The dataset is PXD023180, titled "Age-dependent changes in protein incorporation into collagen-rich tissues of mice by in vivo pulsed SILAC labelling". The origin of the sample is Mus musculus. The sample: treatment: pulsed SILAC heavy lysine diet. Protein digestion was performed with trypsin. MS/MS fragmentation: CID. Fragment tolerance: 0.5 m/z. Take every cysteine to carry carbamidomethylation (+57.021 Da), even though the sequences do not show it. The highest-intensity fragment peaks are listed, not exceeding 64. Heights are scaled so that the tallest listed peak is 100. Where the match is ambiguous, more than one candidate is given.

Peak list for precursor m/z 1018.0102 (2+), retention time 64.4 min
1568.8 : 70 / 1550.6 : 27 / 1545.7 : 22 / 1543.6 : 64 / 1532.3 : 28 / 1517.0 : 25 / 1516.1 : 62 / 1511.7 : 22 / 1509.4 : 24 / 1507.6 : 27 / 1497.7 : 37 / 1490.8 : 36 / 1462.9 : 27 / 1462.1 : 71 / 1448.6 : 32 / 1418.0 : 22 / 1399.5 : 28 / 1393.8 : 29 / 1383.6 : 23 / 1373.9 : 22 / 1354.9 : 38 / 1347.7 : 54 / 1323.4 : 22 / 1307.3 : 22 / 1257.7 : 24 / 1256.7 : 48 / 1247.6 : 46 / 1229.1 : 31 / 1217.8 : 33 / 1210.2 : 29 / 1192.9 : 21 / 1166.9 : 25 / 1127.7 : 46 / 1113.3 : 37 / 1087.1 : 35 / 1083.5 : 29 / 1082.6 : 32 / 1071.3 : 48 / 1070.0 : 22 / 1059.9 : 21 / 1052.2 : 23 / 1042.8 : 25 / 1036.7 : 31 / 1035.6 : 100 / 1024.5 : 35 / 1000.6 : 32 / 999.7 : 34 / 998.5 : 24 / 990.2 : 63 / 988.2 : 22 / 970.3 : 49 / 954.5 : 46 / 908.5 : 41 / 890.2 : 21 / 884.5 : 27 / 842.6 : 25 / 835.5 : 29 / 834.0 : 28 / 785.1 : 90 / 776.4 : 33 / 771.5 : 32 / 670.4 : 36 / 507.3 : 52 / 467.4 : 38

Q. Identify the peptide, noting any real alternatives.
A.
1. GFFDPNTEENLTYLQLK(+6) (confidence 0.99)

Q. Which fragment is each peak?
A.
ion	m/z
y13^2	785.1
y13	1568.8
y4	507.3
y10	1256.7
y9	1127.7
b8	908.5
b4	467.4
y5	670.4
y6	771.5
y7	884.5
y14^2	842.6
y10 M+1	1257.7
y8	998.5
b13-NH3	1511.7

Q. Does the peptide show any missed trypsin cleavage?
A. Zero.